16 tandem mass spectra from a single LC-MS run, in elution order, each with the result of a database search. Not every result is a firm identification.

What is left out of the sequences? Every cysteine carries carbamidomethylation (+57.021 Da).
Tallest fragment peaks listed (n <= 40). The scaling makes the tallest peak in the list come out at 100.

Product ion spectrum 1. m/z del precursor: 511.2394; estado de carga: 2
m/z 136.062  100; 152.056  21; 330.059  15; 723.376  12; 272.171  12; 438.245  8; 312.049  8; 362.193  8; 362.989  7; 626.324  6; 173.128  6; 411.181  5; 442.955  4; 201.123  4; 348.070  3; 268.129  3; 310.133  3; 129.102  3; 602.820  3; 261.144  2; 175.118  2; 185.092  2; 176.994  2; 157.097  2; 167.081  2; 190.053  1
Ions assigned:
175.118  y1 +R
272.171  y2 +P
411.181  y7^2+
201.123  b2 +VT
438.245  y4-H3PO4
310.133  y5-H2O^2+
626.324  y6-H3PO4
723.376  y7-H3PO4
362.193  y7-H3PO4^2+
173.128  a2
Best candidate: VTPSTPS(+79.97)PR
Reliability: 0.75
Competing matches: VTPS(+79.97)TPSPR, probability 0.15; VTPST(+79.97)PSPR, probability 0.10
Source protein: Runt-related transcription factor 3 (RUNX3, Q13761)
Organism: Homo sapiens

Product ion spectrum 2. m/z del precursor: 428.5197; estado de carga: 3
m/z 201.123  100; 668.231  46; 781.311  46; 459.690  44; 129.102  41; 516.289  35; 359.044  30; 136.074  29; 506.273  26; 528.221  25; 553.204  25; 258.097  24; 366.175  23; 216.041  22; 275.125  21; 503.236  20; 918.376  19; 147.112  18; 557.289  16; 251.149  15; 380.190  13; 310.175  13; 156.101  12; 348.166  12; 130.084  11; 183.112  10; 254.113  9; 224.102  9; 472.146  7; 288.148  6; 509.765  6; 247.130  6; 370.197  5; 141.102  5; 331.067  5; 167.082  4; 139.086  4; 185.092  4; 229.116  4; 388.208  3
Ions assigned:
147.112  y1 +K
310.175  y2 +Y
553.204  y3 +Y(+79.97)
668.231  y4 +D
781.311  y5 +I
918.376  y6 +H
459.690  y6^2+
528.221  y7^2+ +H
229.116  b2 +DI
366.175  b3 +H
503.236  b4 +H
129.102  y1-H2O
130.084  y1-NH3
348.166  b3-H2O
201.123  a2
247.130  int. HH-CO
251.149  int. IH
275.125  int. HH
388.208  int. IHH
472.146  int. IDY(+79.97)
136.074  imm. Y
216.041  imm. Y(ph)
Best candidate: DIHHIDY(+79.97)YK
Reliability: 0.98
Calculated mass: 1282.5384 Da
Source protein: Fibroblast growth factor receptor 1 (FGFR1, P11362)
Organism: Homo sapiens

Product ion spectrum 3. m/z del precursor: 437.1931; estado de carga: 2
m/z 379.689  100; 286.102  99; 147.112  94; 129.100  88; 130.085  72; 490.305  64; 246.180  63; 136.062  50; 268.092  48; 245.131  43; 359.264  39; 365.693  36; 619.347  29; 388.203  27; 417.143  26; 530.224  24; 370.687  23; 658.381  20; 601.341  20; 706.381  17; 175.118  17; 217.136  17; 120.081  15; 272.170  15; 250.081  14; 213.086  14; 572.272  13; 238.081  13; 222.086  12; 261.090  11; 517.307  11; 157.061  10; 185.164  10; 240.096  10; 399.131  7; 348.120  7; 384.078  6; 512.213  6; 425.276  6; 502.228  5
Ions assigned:
147.112  y1 +K
246.180  y2 +V
359.264  y3 +L
490.305  y4 +M
619.347  y5 +E
706.381  y6 +S
384.078  b3 +S(+79.97)SE
130.085  y1-NH3
601.341  y5-H2O
157.061  b2-H3PO4
286.102  b3-H3PO4
417.143  b4-H3PO4
530.224  b5-H3PO4
388.203  p-H3PO4^2+
217.136  int. ML-CO
245.131  int. ML
261.090  int. EM
348.120  int. SEM
Best candidate: S(+79.97)SEMLVK
Reliability: 0.80
Competing matches: SS(+79.97)EMLVK, probability 0.20
Source protein: Kinesin light chain 2 (KLC2, Q9H0B6)
Organism: Homo sapiens

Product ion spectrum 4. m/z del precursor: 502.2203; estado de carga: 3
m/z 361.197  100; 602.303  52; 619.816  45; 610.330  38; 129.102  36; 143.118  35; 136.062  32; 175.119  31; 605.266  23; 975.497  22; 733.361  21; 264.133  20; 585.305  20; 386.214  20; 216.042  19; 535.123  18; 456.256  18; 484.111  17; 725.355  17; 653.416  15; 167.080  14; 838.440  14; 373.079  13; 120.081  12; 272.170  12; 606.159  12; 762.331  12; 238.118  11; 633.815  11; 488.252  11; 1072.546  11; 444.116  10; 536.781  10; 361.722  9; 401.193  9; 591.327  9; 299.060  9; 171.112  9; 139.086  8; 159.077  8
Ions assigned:
175.119  y1 +R
361.197  y2 +W
605.266  y4 +ED
733.361  y5 +K
Best candidate: S(+79.97)QYEALKEDWR
Reliability: 0.55
Competing matches: SQY(+79.97)EALKEDWR, probability 0.35
Source protein: TRAF3-interacting JNK-activating modulator (TRAF3IP3, Q9Y228)
Organism: Homo sapiens

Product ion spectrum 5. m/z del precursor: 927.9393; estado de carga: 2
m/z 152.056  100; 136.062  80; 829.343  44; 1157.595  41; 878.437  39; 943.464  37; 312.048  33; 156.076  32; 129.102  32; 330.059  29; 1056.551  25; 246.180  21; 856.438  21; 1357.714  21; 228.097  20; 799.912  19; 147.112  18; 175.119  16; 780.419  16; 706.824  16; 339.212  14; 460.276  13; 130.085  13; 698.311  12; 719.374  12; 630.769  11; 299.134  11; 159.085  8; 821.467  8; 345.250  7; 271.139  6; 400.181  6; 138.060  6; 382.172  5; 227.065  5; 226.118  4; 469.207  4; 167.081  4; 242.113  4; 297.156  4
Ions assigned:
147.112  y1 +K
246.180  y2 +V
345.250  y3 +V
460.276  y4 +D
719.374  y6 +CV
856.438  y7 +H
943.464  y8 +S
1056.551  y9 +L
1157.595  y10 +T
1357.714  y12 +SL
129.102  y1-H2O
130.085  y1-NH3
799.912  y15-H3PO4^2+
228.097  b3-H3PO4
299.134  b4-H3PO4
400.181  b5-H3PO4
706.824  b14-H3PO4^2+
Best candidate: SAS(+79.97)ATSLTLSHCVDVVK
Reliability: 0.65
Competing matches: SASAT(+79.97)SLTLSHCVDVVK, probability 0.30
Source protein: Protein Atg16l2 (ATG16L2, Q8NAA4)
Organism: Homo sapiens

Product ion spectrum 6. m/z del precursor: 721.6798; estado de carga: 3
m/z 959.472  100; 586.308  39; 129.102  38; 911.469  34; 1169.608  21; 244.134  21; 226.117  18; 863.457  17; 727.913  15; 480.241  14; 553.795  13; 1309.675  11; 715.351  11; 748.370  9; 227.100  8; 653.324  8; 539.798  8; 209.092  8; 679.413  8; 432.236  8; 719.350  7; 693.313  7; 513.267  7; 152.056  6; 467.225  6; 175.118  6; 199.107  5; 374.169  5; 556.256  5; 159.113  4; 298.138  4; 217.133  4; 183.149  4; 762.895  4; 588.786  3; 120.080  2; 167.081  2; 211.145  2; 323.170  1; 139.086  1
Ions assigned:
175.118  y1 +R
586.308  y4 +PWQ
715.351  y5 +E
959.472  y7 +PF
480.241  y7^2+
1169.608  y9 +PL
1309.675  y11-H3PO4
762.895  y13-H3PO4^2+
911.469  y16-H3PO4^2+
226.117  b2-H2O
227.100  b2-NH3
323.170  b3-H2O
553.795  b11-H3PO4^2+
183.149  int. PL-CO
211.145  int. PL
298.138  int. PEA
374.169  int. PFE
513.267  int. PEASK
120.080  imm. F
Best candidate: KDPEASKAS(+79.97)PLPFEPWQR
Reliability: 0.85
Competing matches: another sequence or form, probability 0.15
Calculated mass: 2162.0198 Da
Source protein: Protein FAM117A (FAM117A, Q9C073)
Organism: Homo sapiens

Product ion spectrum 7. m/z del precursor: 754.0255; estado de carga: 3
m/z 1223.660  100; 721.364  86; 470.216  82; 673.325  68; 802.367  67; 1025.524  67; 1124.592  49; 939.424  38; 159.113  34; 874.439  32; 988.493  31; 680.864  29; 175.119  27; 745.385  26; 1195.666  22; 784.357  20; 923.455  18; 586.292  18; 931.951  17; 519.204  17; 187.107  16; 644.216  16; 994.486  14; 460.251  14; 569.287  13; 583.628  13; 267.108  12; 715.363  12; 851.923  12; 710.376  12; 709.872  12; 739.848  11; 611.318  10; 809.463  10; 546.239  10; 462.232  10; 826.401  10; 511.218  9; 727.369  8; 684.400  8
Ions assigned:
175.119  y1 +R
460.251  y4 +LGD
519.204  y9^2+
187.107  b2 +SV
684.400  b6
1025.524  b9 +PED
1124.592  b10 +V
1223.660  b11 +V
680.864  b12^2+ +H
745.385  b13^2+ +E
586.292  y6-H3PO4
673.325  y7-H3PO4
802.367  y8-H3PO4
939.424  y9-H3PO4
470.216  y9-H3PO4^2+
569.287  y11-H3PO4^2+
739.848  y14-H3PO4^2+
874.439  y16-H3PO4^2+
931.951  y17-H3PO4^2+
988.493  y18-H3PO4^2+
851.923  b16-H3PO4^2+
994.486  b19-H3PO4^2+
159.113  a2
1195.666  a11
721.364  p-H3PO4^3+
267.108  int. HE
Best candidate: SVIDLRPEDVVHESGS(+79.97)LGDR
Reliability: 0.95
Calculated mass: 2259.0533 Da
Source protein: Synaptotagmin-like protein 4 (SYTL4, Q96C24)
Organism: Homo sapiens

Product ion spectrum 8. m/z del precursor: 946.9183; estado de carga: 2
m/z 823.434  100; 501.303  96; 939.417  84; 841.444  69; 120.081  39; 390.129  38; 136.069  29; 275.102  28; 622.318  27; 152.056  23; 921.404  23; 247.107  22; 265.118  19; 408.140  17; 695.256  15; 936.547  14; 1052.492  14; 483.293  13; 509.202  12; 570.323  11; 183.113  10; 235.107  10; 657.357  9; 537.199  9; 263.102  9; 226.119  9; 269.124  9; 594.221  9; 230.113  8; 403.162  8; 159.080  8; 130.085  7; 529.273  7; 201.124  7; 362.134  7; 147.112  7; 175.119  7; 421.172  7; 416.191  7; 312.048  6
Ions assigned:
147.112  y1 +K
501.303  y5
939.417  y9
1052.492  y10 +L
408.140  b3 +EYD
130.085  y1-NH3
483.293  y5-H2O
570.323  y6-H3PO4
657.357  y7-H3PO4
841.444  y9-H3PO4
921.404  y9-H2O
275.102  b2-H2O
390.129  b3-H2O
537.199  b4-H2O
594.221  b5-H2O
265.118  a2
183.113  int. SL-H2O
201.124  int. SL
230.113  int. TQ
235.107  int. DF-CO
263.102  int. DF
421.172  int. DFGT
120.081  imm. F
Best candidate: EYDFGTQLPSSS(+79.97)PGSLK
Reliability: 0.85
Competing matches: another sequence or form, probability 0.15
Calculated mass: 1891.8241 Da
Source protein: E3 ubiquitin-protein ligase RNF220 (RNF220, Q5VTB9)
Organism: Homo sapiens

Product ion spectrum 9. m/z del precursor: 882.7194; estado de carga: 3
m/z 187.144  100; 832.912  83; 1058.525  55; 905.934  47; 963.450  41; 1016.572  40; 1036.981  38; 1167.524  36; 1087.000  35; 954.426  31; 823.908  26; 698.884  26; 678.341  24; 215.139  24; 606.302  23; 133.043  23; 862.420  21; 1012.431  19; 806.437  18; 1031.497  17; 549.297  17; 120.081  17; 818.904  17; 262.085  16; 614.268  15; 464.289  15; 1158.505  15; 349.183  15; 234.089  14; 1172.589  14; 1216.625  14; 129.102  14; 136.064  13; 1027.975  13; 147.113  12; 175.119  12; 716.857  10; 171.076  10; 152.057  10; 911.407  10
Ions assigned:
175.119  y1 +R
349.183  y3 +SS
549.297  y5 +TV
678.341  y6 +E
806.437  y7 +K
1016.572  y9 +PI
911.407  y16^2+
1012.431  y18^2+ +DS
215.139  b2 +TI
1216.625  y11-H3PO4
716.857  y13-H3PO4^2+
818.904  y15-H3PO4^2+
862.420  y16-H3PO4^2+
905.934  y17-H3PO4^2+
963.450  y18-H3PO4^2+
1036.981  y19-H3PO4^2+
1167.524  y21-H3PO4^2+
187.144  a2
234.089  int. CT-CO
262.085  int. CT
120.081  imm. F
133.043  imm. C(cam)
Best candidate: TICTFDSSGFESMS(+79.97)PIKETVSSR
Reliability: 0.90
Competing matches: TICTFDSSGFES(+79.97)MSPIKETVSSR, probability 0.05
Calculated mass: 2645.1390 Da
Source protein: Cell division cycle-associated protein 2 (CDCA2, Q69YH5)
Organism: Homo sapiens

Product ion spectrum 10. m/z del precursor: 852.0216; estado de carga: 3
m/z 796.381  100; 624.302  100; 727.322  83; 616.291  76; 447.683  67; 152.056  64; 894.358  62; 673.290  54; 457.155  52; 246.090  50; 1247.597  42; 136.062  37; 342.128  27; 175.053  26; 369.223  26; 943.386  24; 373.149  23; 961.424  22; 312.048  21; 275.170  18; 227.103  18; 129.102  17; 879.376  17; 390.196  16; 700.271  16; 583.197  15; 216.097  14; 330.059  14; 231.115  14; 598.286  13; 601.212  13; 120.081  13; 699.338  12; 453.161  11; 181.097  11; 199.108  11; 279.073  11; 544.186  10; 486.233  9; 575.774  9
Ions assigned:
275.170  y3 +AGK
390.196  y4 +D
616.291  y6 +PE
894.358  y8 +PT(+79.97)
447.683  y8^2+
961.424  b8
129.102  y1-H2O
598.286  y6-H2O
796.381  y8-H3PO4
373.149  b3-H2O
486.233  b4-H2O
342.128  int. PED
457.155  int. PEDD
544.186  int. PEDDS
601.212  int. PEDDSG
120.081  imm. F
Best candidate: EFNLDDNIPEDDSGVPT(+79.97)PEDAGK
Reliability: 0.90
Calculated mass: 2553.0432 Da
Source protein: SAM and SH3 domain-containing protein 3 (SASH3, O75995)
Organism: Homo sapiens

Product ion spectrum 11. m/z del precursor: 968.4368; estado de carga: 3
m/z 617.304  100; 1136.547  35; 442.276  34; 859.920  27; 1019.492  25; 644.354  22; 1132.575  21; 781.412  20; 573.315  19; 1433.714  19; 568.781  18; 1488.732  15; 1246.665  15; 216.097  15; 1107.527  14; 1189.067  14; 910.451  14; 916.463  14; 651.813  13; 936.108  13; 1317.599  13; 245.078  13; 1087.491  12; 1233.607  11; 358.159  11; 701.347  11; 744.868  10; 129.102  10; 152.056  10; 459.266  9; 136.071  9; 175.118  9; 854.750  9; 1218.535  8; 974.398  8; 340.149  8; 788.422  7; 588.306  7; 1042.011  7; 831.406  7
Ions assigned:
175.118  y1 +R
442.276  y4 +PIG
573.315  y5 +M
644.354  y6 +A
781.412  y7 +H
910.451  y8 +E
1136.547  y10 +PE
568.781  y10^2+
1233.607  y11 +P
617.304  y11^2+
245.078  b2 +ED
358.159  b3 +L
974.398  b8
1087.491  b9 +I
1218.535  b10 +M
1317.599  b11 +V
651.813  y12-H3PO4^2+
701.347  y13-H3PO4^2+
1488.732  y14-H3PO4
744.868  y14-H3PO4^2+
859.920  y16-H3PO4^2+
916.463  y17-H3PO4^2+
1042.011  y19-H3PO4^2+
1107.527  y20-H3PO4^2+
1189.067  y21-H3PO4^2+
340.149  b3-H2O
Best candidate: EDLAYMNHIMVSVS(+79.97)PPEEHAMPIGR
Reliability: 0.99
Calculated mass: 2902.2853 Da
Source protein: Transcription factor ETV6 (ETV6, P41212)
Organism: Homo sapiens

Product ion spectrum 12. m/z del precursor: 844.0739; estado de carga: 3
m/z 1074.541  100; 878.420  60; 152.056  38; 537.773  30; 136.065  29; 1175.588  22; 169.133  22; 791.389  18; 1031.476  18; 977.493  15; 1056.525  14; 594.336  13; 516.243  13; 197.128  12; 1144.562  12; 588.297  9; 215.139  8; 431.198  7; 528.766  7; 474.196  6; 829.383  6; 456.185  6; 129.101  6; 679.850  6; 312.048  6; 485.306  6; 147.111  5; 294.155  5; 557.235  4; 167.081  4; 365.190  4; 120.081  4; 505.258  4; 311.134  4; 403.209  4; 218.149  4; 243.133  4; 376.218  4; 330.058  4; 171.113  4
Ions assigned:
147.111  y1 +K
376.218  y3 +QT
505.258  y4 +E
791.389  y7 +GTQ
878.420  y8 +S
977.493  y9 +V
1074.541  y10 +P
537.773  y10^2+
1175.588  y11 +T
588.297  y11^2+
129.101  y1-H2O
431.198  y8-NH3^2+
1056.525  y10-H2O
528.766  y10-H2O^2+
311.134  b4-H3PO4
474.196  b5-H3PO4
1031.476  b11-H3PO4
1144.562  b12-H3PO4
169.133  int. PV-CO
171.113  int. LG
197.128  int. PV
215.139  int. LT
Best candidate: GS(+79.97)PSYTQASLGLLTPVSGTQEQTK
Reliability: 0.50
Competing matches: GSPSYTQAS(+79.97)LGLLTPVSGTQEQTK, probability 0.25; GSPS(+79.97)YTQASLGLLTPVSGTQEQTK, probability 0.20; GSPSYT(+79.97)QASLGLLTPVSGTQEQTK, probability 0.05
Source protein: Zinc finger transcription factor Trps1 (TRPS1, Q9UHF7)
Organism: Homo sapiens

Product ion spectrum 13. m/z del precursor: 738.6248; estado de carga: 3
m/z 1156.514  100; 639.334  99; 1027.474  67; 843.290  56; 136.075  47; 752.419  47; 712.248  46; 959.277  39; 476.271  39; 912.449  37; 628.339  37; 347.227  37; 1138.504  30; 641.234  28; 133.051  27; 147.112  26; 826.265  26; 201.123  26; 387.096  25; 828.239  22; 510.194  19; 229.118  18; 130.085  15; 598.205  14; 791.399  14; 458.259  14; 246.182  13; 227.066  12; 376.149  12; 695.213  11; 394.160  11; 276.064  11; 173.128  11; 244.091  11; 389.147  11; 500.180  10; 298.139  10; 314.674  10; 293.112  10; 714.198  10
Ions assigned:
147.112  y1 +K
246.182  y2 +V
347.227  y3 +T
476.271  y4 +E
639.334  y5 +Y
752.419  y6 +L
912.449  y7 +C
1027.474  y8 +D
1156.514  y9 +E
714.198  b6
828.239  b7 +N
959.277  b8 +M
130.085  y1-NH3
458.259  y4-H2O
1138.504  y9-H2O
173.128  int. TV-CO
201.123  int. TV
229.118  int. VE
244.091  int. EN
276.064  int. DC
293.112  int. YE
376.149  int. YET-H2O
389.147  int. DCL
394.160  int. YET
136.075  imm. Y
Best candidate: DSSS(+79.97)QENMVEDCLYETVK
Reliability: 0.40
Competing matches: DS(+79.97)SSQENMVEDCLYETVK, probability 0.30; DSS(+79.97)SQENMVEDCLYETVK, probability 0.30
Source protein: Phosphoprotein associated with glycosphingolipid-enriched microdomains 1 (PAG1, Q9NWQ8)
Organism: Homo sapiens

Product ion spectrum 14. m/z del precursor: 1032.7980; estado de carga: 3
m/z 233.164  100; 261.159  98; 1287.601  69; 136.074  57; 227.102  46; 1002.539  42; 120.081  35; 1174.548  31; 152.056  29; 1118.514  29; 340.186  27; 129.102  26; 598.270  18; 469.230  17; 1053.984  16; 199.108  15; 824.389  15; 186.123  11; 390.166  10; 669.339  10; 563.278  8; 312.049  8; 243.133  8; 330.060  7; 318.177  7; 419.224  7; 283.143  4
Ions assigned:
318.177  y3 +GKN
419.224  y4 +T
563.278  y6 +GS
824.389  y9 +GGF
261.159  b2 +IF
1053.984  y21-H3PO4^2+
1118.514  y22-H3PO4^2+
233.164  a2
186.123  int. GK
199.108  int. PE-CO
227.102  int. PE
243.133  int. EI
340.186  int. PEI
390.166  int. YPE
469.230  int. PEIE
598.270  int. PEIEE
120.081  imm. F
136.074  imm. Y
Best candidate: IFYPEIEEVQALDDTERGS(+79.97)GGFGSTGKN
Reliability: 0.55
Competing matches: IFYPEIEEVQALDDT(+79.97)ERGSGGFGSTGKN, probability 0.35
Source protein: Deoxyuridine 5'-triphosphate nucleotidohydrolase, mitochondrial (DUT, P33316)
Organism: Homo sapiens

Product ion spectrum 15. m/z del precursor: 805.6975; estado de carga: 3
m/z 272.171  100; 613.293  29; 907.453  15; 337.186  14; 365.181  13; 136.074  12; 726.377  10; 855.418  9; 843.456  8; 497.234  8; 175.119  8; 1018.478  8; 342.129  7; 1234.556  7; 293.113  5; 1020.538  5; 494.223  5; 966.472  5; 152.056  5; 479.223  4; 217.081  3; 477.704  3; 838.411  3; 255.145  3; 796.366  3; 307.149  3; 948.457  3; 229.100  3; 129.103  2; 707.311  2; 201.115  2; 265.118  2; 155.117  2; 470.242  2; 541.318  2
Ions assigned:
175.119  y1 +R
272.171  y2 +P
613.293  y5 +PED
307.149  y5^2+
726.377  y6 +L
855.418  y7 +E
1018.478  y8 +Y
1234.556  y10 +SE
255.145  y2-NH3
217.081  int. SE
229.100  int. PM
265.118  int. EY-CO
293.113  int. EY
342.129  int. PED
470.242  int. PMLAG
136.074  imm. Y
Best candidate: LSSSGT(+79.97)PMLAGVSEYELPEDPR
Reliability: 0.45
Competing matches: LS(+79.97)SSGTPMLAGVSEYELPEDPR, probability 0.15; LSSS(+79.97)GTPMLAGVSEYELPEDPR, probability 0.15; LSS(+79.97)SGTPMLAGVSEYELPEDPR, probability 0.10
Source protein: Fibroblast growth factor receptor 1 (FGFR1, P11362)
Organism: Homo sapiens

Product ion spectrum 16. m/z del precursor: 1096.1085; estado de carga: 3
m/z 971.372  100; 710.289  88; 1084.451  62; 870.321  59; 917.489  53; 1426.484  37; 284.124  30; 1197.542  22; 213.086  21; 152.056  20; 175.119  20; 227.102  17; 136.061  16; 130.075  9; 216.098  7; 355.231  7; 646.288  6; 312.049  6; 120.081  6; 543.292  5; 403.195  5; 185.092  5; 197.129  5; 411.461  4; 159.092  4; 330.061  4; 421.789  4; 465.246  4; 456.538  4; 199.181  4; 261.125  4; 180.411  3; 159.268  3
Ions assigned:
175.119  y1 +R
710.289  y5
870.321  y6 +C
971.372  y7 +T
1084.451  y8 +L
1197.542  y9 +L
1426.484  b14-H2O
185.092  int. PD-CO
213.086  int. PD
216.098  int. SQ
227.102  int. PE
261.125  int. PY
284.124  int. PDA
355.231  int. QLL
120.081  imm. F
Best candidate: (-17.03)-QGT(+79.97)PEASGHDENGTPDAFSQLLTCPYCDR
Reliability: 0.20
Competing matches: (-17.03)-QGTPEASGHDENGT(+79.97)PDAFSQLLTCPYCDR, probability 0.15; (-17.03)-QGTPEASGHDENGTPDAFS(+79.97)QLLTCPYCDR, probability 0.10; (-17.03)-QGTPEAS(+79.97)GHDENGTPDAFSQLLTCPYCDR, probability 0.10; another sequence or form, probability 0.45

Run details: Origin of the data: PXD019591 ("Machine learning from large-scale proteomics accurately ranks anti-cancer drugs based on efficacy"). Species of origin: Homo sapiens. Proteomic and phosphoproteomic profiling of a panel of AML, esophageal and hepatocellular carcinoma cell lines, each grown in three independent cultures, to train a machine learning model that ranks anti-cancer drugs by efficacy. Runs are basal profiles without drug treatment. Experimental condition: material: cancer cell line. The proteins had been digested by trypsin. Source instrument: Q Exactive Plus.